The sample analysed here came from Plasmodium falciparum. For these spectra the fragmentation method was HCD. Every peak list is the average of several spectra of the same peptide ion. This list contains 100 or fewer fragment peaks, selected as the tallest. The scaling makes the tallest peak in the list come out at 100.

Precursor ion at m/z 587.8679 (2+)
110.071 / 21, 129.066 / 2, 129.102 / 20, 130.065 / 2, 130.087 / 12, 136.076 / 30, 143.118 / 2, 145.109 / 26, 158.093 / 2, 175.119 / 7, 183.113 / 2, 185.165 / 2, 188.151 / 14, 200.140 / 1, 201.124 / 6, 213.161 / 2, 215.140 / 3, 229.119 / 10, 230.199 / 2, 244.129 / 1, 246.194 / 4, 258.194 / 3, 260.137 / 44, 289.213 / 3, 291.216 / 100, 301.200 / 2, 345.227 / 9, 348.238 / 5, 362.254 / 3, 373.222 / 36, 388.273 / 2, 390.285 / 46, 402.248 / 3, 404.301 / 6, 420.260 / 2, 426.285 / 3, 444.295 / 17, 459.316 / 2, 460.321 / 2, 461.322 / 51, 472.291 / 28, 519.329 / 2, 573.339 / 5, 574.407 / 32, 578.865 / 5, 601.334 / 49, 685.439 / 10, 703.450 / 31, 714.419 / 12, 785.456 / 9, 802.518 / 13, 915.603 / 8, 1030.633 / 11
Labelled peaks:
- 291.216: y1 +K[iTRAQ4plex]
- 390.285: y2 +V
- 461.322: y3 +A
- 574.407: y4 +I
- 703.450: y5 +E
- 802.518: y6 +V
- 915.603: y7 +L
- 260.137: b1 +[iTRAQ4plex]-D
- 373.222: b2 +L
- 472.291: b3 +V
- 601.334: b4 +E
- 714.419: b5 +I
- 785.456: b6 +A
- 685.439: y5-H2O
- 345.227: a2
- 444.295: a3
- 573.339: a4
- 578.865: precursor-H2O 2+
- 185.165: int. LV-CO
- 201.124: int. VE-CO
- 213.161: int. LV
- 229.119: int. VE
- 145.109: whole tag
Call: [iTRAQ4plex]-DLVEIAVK[iTRAQ4plex] (99%)
Modified residues: an iTRAQ 4-plex tag on the N-terminus and an iTRAQ 4-plex tag on K8
Calculated mass: 1173.7213 Da
Bond coverage: 7 of 7
Stretches of unproven order: none